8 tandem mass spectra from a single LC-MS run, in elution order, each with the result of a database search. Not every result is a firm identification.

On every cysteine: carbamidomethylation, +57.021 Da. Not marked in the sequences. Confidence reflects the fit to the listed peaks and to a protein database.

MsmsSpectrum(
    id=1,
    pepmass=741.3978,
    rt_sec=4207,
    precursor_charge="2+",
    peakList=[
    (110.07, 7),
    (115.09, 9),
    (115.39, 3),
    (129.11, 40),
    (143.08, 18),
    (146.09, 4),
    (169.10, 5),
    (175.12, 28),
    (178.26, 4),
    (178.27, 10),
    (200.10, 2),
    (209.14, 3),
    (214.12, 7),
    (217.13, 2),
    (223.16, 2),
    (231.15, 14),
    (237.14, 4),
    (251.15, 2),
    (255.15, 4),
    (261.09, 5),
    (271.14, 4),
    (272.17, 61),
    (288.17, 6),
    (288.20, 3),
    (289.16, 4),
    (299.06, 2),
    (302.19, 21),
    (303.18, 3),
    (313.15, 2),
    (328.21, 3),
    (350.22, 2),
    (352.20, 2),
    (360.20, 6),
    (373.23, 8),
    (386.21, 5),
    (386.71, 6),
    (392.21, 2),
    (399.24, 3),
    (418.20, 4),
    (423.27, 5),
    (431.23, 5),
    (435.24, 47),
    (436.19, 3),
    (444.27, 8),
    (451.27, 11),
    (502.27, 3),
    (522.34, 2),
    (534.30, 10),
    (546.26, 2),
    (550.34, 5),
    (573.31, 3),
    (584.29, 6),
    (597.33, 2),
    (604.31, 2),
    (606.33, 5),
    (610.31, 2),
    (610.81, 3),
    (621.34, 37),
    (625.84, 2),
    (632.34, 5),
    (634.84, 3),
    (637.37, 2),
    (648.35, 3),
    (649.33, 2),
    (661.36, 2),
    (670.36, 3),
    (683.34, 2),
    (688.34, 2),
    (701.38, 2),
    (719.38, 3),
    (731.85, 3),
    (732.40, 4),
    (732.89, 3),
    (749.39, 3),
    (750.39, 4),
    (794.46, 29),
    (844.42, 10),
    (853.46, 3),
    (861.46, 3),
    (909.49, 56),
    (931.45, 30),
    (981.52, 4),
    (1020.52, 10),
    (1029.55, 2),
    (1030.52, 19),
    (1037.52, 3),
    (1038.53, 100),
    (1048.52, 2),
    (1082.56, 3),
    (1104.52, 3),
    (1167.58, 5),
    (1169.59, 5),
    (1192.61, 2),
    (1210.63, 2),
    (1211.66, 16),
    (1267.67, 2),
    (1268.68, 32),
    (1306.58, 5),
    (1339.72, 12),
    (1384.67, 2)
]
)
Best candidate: VTLHVSPDNETIR as its M+1 isotope
Conf.: fair
Peak annotations: 110.07 immonium H, 175.12 y1, 288.20 y2, 423.27 a4, 451.27 b4, 522.34 a5, 550.34 b5, 584.29 y10++, 632.34 y5, 637.37 b6, 844.42 y7, 931.45 y8, 1030.52 y9, 1167.58 y10

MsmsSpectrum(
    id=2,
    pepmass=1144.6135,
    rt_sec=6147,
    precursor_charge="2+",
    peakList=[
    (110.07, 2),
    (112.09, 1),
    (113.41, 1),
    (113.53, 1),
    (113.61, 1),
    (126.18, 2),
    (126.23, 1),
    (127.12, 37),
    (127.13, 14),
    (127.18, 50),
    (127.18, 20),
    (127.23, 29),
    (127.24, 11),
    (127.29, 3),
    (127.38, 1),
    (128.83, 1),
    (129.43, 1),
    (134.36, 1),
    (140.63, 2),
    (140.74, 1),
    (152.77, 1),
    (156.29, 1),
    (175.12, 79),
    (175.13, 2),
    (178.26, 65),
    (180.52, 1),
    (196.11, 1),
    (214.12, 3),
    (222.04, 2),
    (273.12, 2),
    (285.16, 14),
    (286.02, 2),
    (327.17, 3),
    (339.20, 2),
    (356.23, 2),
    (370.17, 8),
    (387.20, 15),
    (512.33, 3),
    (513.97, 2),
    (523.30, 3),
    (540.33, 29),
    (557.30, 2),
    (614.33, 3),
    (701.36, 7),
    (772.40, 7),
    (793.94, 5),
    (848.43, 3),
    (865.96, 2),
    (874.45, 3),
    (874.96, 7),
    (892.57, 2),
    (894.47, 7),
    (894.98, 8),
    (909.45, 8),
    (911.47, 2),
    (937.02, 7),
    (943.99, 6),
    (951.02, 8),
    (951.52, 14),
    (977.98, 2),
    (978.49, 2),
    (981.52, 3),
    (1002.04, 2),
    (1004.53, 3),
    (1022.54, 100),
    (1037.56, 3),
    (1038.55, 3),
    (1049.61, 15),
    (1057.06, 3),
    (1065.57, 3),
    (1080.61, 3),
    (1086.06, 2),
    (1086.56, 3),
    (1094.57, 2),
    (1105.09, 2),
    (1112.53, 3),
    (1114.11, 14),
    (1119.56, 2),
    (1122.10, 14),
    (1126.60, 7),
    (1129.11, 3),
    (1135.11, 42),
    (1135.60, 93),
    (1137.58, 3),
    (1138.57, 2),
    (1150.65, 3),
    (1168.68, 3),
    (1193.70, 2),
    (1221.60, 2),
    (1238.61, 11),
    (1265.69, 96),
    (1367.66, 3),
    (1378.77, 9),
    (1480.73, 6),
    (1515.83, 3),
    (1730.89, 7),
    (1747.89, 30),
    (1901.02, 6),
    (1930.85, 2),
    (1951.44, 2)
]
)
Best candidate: VNAVRPGIIETDLHASGGLPDR as its M+1 isotope
Conf.: firm
Calculated mass: 2286.2080 Da | Bond coverage: 17 of 21 | Residues the ladder does not order: V4-R5, P6-I8, P20-D21
Peak annotations: 110.07 immonium H, 112.09 immonium R-NH3, 175.12 y1, 196.11 b2-H2O, 214.12 b2, 273.12 y2-NH3, 285.16 b3, 370.17 y3-NH3, 387.20 y3, 512.33 a5, 523.30 b5-NH3, 540.33 b5, 557.30 y5, 614.33 y6, 701.36 y7, 772.40 y8, 793.94 b15++, 865.96 b17++, 874.45 y17++, 874.96 y17++ 13C, 894.47 b18++, 894.98 b18++ 13C, 909.45 y9, 943.99 y18-NH3++, 951.02 b19++, 951.52 b19++ 13C, 1002.04 y19++, 1004.53 y10-H2O, 1022.54 y10, 1037.56 y20++, 1049.61 b10, 1057.06 b21++, 1086.06 y21-NH3++, 1086.56 y21-NH3++ 13C, 1094.57 y21++, 1119.56 y11-H2O, 1135.11 precursor-H2O++, 1135.60 precursor-NH3++, 1137.58 y11, 1150.65 b11, 1221.60 y12-NH3, 1238.61 y12, 1265.69 b12, 1367.66 y13, 1378.77 b13, 1480.73 y14, 1515.83 b14, 1747.89 y17, 1901.02 b19

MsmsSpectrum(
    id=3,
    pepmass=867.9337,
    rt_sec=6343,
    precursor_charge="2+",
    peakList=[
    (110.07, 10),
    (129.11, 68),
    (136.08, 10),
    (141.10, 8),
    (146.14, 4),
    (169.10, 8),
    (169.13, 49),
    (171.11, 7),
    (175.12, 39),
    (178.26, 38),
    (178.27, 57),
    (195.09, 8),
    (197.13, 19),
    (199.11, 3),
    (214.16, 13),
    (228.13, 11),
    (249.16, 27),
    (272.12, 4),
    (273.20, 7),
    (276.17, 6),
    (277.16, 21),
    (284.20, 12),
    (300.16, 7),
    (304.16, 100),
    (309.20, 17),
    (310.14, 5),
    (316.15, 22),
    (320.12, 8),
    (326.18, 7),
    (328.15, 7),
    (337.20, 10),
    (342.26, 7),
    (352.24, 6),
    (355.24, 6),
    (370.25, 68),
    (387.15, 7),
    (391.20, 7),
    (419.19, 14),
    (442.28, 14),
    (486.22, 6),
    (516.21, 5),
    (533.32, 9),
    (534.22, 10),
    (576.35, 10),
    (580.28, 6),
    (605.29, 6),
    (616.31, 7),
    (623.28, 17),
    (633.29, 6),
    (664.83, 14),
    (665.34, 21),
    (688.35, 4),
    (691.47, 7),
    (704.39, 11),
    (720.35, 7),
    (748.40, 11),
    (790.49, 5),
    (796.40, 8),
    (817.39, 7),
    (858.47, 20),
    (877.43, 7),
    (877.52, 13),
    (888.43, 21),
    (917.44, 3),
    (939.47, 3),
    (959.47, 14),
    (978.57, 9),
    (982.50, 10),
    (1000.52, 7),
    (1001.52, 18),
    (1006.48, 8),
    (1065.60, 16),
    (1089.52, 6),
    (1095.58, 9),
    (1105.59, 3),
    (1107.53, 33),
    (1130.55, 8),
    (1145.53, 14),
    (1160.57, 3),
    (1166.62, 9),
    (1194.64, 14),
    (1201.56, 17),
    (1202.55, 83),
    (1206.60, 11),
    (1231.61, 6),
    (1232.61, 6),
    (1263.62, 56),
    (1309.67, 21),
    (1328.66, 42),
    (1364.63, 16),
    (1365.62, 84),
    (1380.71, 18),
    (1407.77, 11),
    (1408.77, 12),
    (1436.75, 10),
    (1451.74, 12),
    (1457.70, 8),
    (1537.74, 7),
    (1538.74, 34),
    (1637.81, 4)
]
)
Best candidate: YLEPTEIAEQHFTR as its M+1 isotope
Conf.: firm
Calculated mass: 1732.8420 Da | Bond coverage: 10 of 13 | Residues the ladder does not order: Y1-L2, Q10-F12
Peak annotations: 110.07 immonium H, 136.08 immonium Y, 175.12 y1, 249.16 a2, 276.17 y2, 277.16 b2, 616.31 y10++, 664.83 y11++, 665.34 y11++ 13C, 688.35 y5, 720.35 y12-H2O++, 817.39 y6, 888.43 y7, 1001.52 y8, 1130.55 y9, 1231.61 y10, 1232.61 y10 13C, 1328.66 y11, 1457.70 y12

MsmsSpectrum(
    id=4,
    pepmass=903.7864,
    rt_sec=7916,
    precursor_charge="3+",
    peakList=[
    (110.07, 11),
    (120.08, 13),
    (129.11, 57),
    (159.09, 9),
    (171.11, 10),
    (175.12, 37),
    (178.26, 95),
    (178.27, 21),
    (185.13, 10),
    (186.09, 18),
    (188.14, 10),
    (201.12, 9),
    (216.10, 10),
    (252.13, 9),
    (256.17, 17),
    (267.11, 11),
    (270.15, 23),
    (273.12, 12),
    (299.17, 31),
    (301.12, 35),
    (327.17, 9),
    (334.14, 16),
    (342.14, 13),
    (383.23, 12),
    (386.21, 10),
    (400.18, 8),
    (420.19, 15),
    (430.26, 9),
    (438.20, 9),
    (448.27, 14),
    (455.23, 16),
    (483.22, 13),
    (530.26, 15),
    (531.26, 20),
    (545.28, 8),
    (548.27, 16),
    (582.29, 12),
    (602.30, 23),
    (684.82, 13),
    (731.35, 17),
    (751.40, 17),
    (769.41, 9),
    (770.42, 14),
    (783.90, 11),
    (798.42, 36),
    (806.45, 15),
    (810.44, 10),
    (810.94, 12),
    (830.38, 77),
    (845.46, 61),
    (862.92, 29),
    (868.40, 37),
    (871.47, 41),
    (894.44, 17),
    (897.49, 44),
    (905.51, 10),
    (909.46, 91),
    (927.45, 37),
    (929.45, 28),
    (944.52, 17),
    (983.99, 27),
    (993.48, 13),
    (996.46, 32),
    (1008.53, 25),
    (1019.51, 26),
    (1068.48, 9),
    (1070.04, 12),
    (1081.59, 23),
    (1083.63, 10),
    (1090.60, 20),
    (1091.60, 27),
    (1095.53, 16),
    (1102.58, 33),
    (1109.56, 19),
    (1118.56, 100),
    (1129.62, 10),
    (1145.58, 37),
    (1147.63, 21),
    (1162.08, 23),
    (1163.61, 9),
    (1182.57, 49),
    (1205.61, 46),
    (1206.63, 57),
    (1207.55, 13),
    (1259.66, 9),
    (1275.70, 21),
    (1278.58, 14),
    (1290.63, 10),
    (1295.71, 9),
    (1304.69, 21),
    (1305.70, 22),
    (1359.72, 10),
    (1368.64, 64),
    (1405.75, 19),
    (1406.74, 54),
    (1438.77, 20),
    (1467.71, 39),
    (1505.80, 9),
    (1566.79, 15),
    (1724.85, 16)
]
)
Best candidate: IGQSSPTAIEGTVVWSVQHEAGQNGR as its M+1 isotope
Conf.: firm
Calculated mass: 2707.3314 Da | Bond coverage: 20 of 25 | Residues the ladder does not order: I1-G2, G11-T12, G22-G25
Peak annotations: 110.07 immonium H, 159.09 immonium W, 171.11 b2, 175.12 y1, 252.13 internal-PTA-H2O, 270.15 internal-PTA, 273.12 internal-GQS, 299.17 b3, 383.23 internal-PTAI, 386.21 b4, 400.18 internal-QSSP, 455.23 b5-H2O, 531.26 y5, 548.27 y10++, 602.30 y6, 684.82 y12++, 731.35 y7, 783.90 y14++, 862.92 y16++, 868.40 y8, 927.45 y17++, 983.99 y18++, 996.46 y9, 1019.51 y19++, 1070.04 y20++, 1095.53 y10, 1118.56 y21++, 1162.08 y22++, 1182.57 y11, 1368.64 y12, 1467.71 y13, 1566.79 y14, 1724.85 y16

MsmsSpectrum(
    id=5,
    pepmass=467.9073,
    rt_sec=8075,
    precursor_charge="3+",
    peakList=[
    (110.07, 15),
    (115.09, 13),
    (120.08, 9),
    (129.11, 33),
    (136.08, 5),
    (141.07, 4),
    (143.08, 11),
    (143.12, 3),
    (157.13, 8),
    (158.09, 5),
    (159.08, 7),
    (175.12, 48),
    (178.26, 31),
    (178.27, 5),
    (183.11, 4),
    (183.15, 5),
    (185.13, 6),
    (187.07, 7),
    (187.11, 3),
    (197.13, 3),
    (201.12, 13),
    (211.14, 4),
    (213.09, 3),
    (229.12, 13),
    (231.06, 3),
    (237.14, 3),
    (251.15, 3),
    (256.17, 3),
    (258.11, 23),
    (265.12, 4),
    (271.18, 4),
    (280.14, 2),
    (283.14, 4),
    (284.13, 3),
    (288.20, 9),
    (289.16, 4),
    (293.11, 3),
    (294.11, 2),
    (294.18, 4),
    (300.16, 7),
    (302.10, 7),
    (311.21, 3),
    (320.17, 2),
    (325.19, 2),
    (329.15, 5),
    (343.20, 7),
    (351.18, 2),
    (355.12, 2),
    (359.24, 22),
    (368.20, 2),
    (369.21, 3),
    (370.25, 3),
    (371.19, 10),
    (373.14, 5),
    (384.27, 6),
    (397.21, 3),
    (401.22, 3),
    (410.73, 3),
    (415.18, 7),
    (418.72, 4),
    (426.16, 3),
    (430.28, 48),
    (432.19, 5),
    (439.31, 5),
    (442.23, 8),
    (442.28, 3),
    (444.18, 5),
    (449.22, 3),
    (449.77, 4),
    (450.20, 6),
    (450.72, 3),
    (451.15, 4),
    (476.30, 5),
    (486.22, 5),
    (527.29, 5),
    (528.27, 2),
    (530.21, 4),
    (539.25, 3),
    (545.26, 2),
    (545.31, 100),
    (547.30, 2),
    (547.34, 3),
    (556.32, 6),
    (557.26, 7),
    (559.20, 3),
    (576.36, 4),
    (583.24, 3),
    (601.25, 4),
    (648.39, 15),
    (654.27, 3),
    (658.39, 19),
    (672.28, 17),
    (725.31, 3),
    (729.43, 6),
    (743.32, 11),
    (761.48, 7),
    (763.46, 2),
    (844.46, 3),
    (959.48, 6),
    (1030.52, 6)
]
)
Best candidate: AADLADDALDAAIR as its M+1 isotope
Conf.: firm
Calculated mass: 1399.6943 Da | Bond coverage: 12 of 13 | Residues the ladder does not order: none
Peak annotations: 115.09 a2, 143.08 b2, 157.13 internal-LA-CO, 158.09 y1-NH3, 159.08 internal-AD-CO, 175.12 y1, 185.13 internal-LA, 187.07 internal-AD, 201.12 internal-DL-CO, 229.12 internal-DL, 231.06 internal-DD, 256.17 internal-AAI, 258.11 b3, 271.18 y2-NH3, 288.20 y2, 300.16 internal-ADL, 302.10 internal-ADD, 343.20 a4, 359.24 y3, 371.19 b4, 373.14 internal-ADDA, 415.18 internal-DLAD, 430.28 y4, 442.23 b5, 527.29 y5-H2O, 528.27 y5-NH3, 539.25 b6-H2O, 545.31 y5, 557.26 b6, 654.27 b7-H2O, 658.39 y6, 672.28 b7, 725.31 b8-H2O, 729.43 y7, 743.32 b8, 844.46 y8, 959.48 y9, 1030.52 y10

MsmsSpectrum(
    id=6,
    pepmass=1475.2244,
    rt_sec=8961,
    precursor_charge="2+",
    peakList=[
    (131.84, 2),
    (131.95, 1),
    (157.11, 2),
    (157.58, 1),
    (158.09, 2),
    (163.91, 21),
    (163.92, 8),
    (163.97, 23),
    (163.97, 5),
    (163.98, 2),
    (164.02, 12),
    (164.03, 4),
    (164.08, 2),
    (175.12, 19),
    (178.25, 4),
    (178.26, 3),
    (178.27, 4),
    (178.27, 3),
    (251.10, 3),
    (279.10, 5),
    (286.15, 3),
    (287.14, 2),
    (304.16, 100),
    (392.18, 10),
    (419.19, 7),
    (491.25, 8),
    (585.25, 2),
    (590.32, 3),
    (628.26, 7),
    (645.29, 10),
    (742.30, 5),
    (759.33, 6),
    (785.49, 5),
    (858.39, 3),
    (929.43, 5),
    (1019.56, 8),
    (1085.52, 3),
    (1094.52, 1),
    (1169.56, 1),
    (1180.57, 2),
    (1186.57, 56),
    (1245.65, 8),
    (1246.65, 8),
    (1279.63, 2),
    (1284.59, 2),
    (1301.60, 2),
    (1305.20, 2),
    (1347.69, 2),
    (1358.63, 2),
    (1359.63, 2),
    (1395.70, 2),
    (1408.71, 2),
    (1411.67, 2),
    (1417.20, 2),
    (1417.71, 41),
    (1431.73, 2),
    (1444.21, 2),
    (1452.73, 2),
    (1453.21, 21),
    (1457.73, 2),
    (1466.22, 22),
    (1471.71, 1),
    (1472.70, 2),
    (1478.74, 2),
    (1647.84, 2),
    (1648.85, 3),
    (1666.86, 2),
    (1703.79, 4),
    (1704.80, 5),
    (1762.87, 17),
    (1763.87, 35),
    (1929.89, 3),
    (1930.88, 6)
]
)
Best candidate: DYIVVATTRPETMLGDTGVAVNPEDER as its M+1 isotope
Conf.: firm
Calculated mass: 2947.4233 Da | Bond coverage: 19 of 26 | Residues the ladder does not order: A6-R9, P10-E11, T12-M13, G18-V19, P23-E24
Peak annotations: 157.11 y1-H2O, 158.09 y1-NH3, 175.12 y1, 251.10 a2, 279.10 b2, 286.15 y2-H2O, 287.14 y2-NH3, 304.16 y2, 392.18 b3, 419.19 y3, 491.25 b4, 590.32 b5, 628.26 y5-NH3, 645.29 y5, 742.30 y6-NH3, 759.33 y6, 858.39 y7, 929.43 y8, 1019.56 b9, 1085.52 y10, 1186.57 y11, 1245.65 b11, 1246.65 b11 13C, 1301.60 y12, 1358.63 y13, 1359.63 y13 13C, 1408.71 y26-NH3++, 1417.20 y26++, 1417.71 y26++ 13C, 1471.71 y14, 1647.84 b15, 1648.85 b15 13C, 1703.79 y16, 1704.80 y16 13C, 1762.87 b16, 1763.87 b16 13C, 1929.89 y18, 1930.88 y18 13C

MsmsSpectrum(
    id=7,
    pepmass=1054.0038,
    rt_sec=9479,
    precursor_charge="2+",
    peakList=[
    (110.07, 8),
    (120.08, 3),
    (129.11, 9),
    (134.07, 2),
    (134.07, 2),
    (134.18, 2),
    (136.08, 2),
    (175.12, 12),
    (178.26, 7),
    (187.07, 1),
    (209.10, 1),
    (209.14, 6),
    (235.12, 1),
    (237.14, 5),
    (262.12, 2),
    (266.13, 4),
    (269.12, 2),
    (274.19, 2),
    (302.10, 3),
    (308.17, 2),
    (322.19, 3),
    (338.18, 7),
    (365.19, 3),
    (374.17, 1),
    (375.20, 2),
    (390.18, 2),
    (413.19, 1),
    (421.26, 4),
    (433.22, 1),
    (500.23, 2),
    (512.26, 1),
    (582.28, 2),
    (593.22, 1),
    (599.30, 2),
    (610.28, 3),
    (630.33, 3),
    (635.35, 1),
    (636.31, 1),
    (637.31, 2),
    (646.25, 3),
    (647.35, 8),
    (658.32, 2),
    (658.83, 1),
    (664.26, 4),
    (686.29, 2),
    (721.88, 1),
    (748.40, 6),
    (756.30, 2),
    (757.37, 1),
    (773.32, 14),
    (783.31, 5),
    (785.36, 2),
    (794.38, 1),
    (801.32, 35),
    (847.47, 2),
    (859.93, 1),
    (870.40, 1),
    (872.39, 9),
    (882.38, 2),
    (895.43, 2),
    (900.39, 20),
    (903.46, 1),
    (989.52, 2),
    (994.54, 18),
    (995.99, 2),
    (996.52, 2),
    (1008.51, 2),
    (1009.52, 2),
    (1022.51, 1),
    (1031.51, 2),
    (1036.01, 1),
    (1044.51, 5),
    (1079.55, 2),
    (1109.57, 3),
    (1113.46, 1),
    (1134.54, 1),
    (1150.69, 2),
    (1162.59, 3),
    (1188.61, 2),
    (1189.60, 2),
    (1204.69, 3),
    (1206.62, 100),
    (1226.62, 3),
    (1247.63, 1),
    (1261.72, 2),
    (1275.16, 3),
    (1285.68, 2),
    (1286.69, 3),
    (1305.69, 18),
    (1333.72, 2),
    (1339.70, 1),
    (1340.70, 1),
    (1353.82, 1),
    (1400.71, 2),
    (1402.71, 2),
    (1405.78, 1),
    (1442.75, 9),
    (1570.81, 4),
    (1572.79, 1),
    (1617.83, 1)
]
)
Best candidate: DGESFGAHVPDFVTPEFVR as its M+1 isotope
Conf.: firm
Calculated mass: 2104.9854 Da | Bond coverage: 15 of 18 | Residues the ladder does not order: G2-E3, S4-F5, P15-E16
Peak annotations: 110.07 immonium H, 120.08 immonium F, 175.12 y1, 187.07 internal-GE, 209.10 internal-AH, 209.14 internal-HV-CO, 237.14 internal-HV, 266.13 internal-GAH, 274.19 y2, 302.10 b3, 308.17 internal-AHV, 365.19 internal-GAHV, 374.17 internal-PEF, 413.19 internal-FGAH, 421.26 y3, 593.22 b6, 630.33 y5-NH3, 646.25 b7-H2O, 647.35 y5, 664.26 b7, 721.88 y12++, 748.40 y6, 773.32 a8, 783.31 b8-H2O, 801.32 b8, 847.47 y7, 872.39 a9, 882.38 b9-H2O, 900.39 b9, 994.54 y8, 995.99 y18++, 1109.57 y9, 1188.61 y10-H2O, 1189.60 y10-NH3, 1206.62 y10, 1305.69 y11, 1442.75 y12, 1570.81 y14

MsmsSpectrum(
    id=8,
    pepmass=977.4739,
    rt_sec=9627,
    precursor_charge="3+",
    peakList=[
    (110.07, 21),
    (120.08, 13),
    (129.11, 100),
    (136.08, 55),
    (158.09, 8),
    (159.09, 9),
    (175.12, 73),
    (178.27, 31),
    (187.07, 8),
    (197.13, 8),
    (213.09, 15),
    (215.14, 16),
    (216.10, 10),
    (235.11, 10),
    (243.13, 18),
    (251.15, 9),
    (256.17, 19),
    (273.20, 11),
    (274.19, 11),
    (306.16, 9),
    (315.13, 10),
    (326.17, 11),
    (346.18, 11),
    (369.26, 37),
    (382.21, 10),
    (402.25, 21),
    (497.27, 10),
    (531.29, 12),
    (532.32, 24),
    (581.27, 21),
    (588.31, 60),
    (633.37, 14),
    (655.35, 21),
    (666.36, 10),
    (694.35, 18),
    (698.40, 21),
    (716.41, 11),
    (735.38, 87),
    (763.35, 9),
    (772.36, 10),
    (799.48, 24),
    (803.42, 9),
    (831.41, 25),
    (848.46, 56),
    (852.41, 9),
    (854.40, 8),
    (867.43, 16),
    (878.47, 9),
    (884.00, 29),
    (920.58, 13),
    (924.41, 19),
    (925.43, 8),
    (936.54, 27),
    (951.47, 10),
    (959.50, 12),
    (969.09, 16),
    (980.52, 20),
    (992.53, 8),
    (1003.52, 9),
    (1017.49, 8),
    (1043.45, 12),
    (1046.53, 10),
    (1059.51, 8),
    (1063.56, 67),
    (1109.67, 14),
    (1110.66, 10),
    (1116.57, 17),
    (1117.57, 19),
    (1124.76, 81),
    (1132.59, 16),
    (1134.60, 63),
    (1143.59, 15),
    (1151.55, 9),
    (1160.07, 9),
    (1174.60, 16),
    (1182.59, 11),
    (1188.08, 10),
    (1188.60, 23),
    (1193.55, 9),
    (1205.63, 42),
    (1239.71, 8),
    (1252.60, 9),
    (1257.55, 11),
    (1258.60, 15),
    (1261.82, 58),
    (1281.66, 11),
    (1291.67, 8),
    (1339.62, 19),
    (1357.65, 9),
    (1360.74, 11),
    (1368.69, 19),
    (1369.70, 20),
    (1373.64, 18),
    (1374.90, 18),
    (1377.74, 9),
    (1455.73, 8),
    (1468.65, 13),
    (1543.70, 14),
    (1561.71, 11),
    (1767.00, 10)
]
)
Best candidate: GEQALRPDIYDDTSYAASQLFGEQVR as its M+1 isotope
Conf.: firm
Calculated mass: 2928.3890 Da | Bond coverage: 20 of 25 | Residues the ladder does not order: G1-E2, A4-R6, P7-D8, S18-Q19
Peak annotations: 120.08 immonium F, 136.08 immonium Y, 158.09 y1-NH3, 175.12 y1, 187.07 b2, 213.09 internal-PD, 216.10 internal-SQ, 235.11 internal-YA, 274.19 y2, 315.13 b3, 326.17 internal-PDI, 402.25 y3, 531.29 y4, 588.31 y5, 655.35 b6, 735.38 y6, 772.36 b14-H2O++, 848.46 y7, 867.43 b8, 925.43 b17-NH3++, 959.50 y8-NH3, 980.52 b9, 1046.53 y9-NH3, 1063.56 y9, 1116.57 y10-H2O, 1117.57 y10-NH3, 1134.60 y10, 1143.59 b10, 1188.60 y11-NH3, 1205.63 y11, 1258.60 b11, 1368.69 y12, 1369.70 y12 13C, 1373.64 b12, 1455.73 y13, 1543.70 b14-H2O, 1561.71 b14

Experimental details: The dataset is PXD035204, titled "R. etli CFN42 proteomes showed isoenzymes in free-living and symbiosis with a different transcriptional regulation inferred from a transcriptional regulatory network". The material is from Rhizobium etli CFN 42. Recorded for this sample: strain: CFN42; material: free-living cells; setting: free-living culture; time: 6 h growth; medium: minimal medium with ammonium chloride and succinate. Proteins were subjected to digestion with trypsin. The spectra come from LTQ, and fragmentation was by HCD.